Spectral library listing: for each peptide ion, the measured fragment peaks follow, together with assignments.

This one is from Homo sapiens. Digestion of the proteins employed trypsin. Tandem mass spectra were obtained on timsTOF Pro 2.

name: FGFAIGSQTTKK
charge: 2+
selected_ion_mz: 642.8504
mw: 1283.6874
msms:
- {mz: 307.141, rel_int: 4}
- {mz: 352.162, rel_int: 10, annotation: "b3+"}
- {mz: 395.206, rel_int: 5, annotation: "a4+"}
- {mz: 423.206, rel_int: 14, annotation: "b4+"}
- {mz: 432.299, rel_int: 4}
- {mz: 467.268, rel_int: 4, annotation: "y9++"}
- {mz: 477.305, rel_int: 4, annotation: "y4+"}
- {mz: 485.212, rel_int: 4}
- {mz: 508.292, rel_int: 5}
- {mz: 537.288, rel_int: 5}
- {mz: 541.302, rel_int: 6}
- {mz: 570.823, rel_int: 3}
- {mz: 605.352, rel_int: 4, annotation: "y5+"}
- {mz: 606.264, rel_int: 4}
- {mz: 626.807, rel_int: 3}
- {mz: 675.291, rel_int: 4}
- {mz: 677.357, rel_int: 12}
- {mz: 692.382, rel_int: 8, annotation: "y6+"}
- {mz: 716.394, rel_int: 4}
- {mz: 732.395, rel_int: 4, annotation: "y7-NH3+"}
- {mz: 742.287, rel_int: 4}
- {mz: 749.410, rel_int: 100, annotation: "y7+"}
- {mz: 792.437, rel_int: 4}
- {mz: 823.379, rel_int: 5}
- {mz: 826.452, rel_int: 5}
- {mz: 862.497, rel_int: 54, annotation: "y8+"}
- {mz: 890.490, rel_int: 8}
- {mz: 892.491, rel_int: 6}
- {mz: 933.531, rel_int: 27, annotation: "y9+"}
- {mz: 977.516, rel_int: 6}
- {mz: 985.445, rel_int: 4}
- {mz: 1008.475, rel_int: 6}
- {mz: 1093.546, rel_int: 10}
- {mz: 1105.569, rel_int: 4}
- {mz: 1121.569, rel_int: 4, annotation: "b11-NH3+"}
- {mz: 1137.619, rel_int: 43, annotation: "y11+"}
- {mz: 1242.526, rel_int: 32}
- {mz: 1266.659, rel_int: 20}
- {mz: 1268.574, rel_int: 4}
- {mz: 1284.690, rel_int: 72, annotation: "p+"}
Probability correct: 99%

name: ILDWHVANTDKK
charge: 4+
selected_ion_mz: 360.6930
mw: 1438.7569
msms:
- {mz: 275.204, rel_int: 24, annotation: "y2+"}
- {mz: 290.159, rel_int: 12}
- {mz: 301.187, rel_int: 10}
- {mz: 303.129, rel_int: 10}
- {mz: 324.172, rel_int: 14, annotation: "b5-H2O++"}
- {mz: 331.123, rel_int: 13, annotation: "NTD internal"}
- {mz: 345.188, rel_int: 11}
- {mz: 370.172, rel_int: 10}
- {mz: 390.238, rel_int: 31, annotation: "y3+"}
- {mz: 439.170, rel_int: 76, annotation: "DWH internal"}
- {mz: 440.182, rel_int: 21}
- {mz: 448.244, rel_int: 15}
- {mz: 457.246, rel_int: 11}
- {mz: 483.371, rel_int: 14}
- {mz: 491.280, rel_int: 19, annotation: "y4+"}
- {mz: 524.268, rel_int: 22}
- {mz: 538.230, rel_int: 14}
- {mz: 539.307, rel_int: 13}
- {mz: 552.253, rel_int: 26, annotation: "LDWH internal"}
- {mz: 588.316, rel_int: 17}
- {mz: 592.276, rel_int: 15}
- {mz: 605.319, rel_int: 23, annotation: "y5+"}
- {mz: 609.336, rel_int: 16}
- {mz: 638.287, rel_int: 33}
- {mz: 642.300, rel_int: 12}
- {mz: 658.347, rel_int: 15, annotation: "y6-H2O+"}
- {mz: 659.337, rel_int: 28, annotation: "y6-NH3+"}
- {mz: 676.360, rel_int: 100, annotation: "y6+"}
- {mz: 686.333, rel_int: 13}
- {mz: 723.322, rel_int: 14}
- {mz: 740.391, rel_int: 20}
- {mz: 757.429, rel_int: 15, annotation: "y7-H2O+"}
- {mz: 758.402, rel_int: 26, annotation: "y7-NH3+"}
- {mz: 766.381, rel_int: 21}
- {mz: 775.428, rel_int: 86, annotation: "y7+"}
- {mz: 808.343, rel_int: 12}
- {mz: 825.371, rel_int: 12}
- {mz: 911.486, rel_int: 13}
- {mz: 912.483, rel_int: 54, annotation: "y8+"}
- {mz: 941.403, rel_int: 12}
Probability correct: 99%